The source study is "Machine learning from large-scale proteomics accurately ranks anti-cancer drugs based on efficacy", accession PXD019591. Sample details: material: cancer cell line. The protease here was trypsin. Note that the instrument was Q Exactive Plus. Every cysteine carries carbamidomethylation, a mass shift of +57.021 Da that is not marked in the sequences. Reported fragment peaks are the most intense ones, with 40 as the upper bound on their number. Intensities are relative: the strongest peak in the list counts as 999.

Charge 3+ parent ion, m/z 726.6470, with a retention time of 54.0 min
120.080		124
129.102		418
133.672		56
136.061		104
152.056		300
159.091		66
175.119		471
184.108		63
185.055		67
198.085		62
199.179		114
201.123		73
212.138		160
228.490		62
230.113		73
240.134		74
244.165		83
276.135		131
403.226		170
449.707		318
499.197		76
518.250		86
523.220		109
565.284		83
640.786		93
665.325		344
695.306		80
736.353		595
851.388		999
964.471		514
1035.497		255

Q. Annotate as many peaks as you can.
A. 175.12 (y1+); 403.23 (y3+); 518.25 (y4+); 665.33 (y5+); 736.35 (y6+); 851.39 (y7+); 964.47 (y8+); 1035.50 (y9+); 276.14 (b2+); 640.79 (y11-NH3++); 212.14 (b2-CH4SO+); 449.71 (b9-H3PO4++); 523.22 (b10-H3PO4++); 120.08 (imm(F))

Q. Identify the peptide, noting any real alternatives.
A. M(+15.99)KPAGS(+79.97)VNDM(+15.99)ALDAFDLDR - 0.99

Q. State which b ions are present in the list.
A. b2.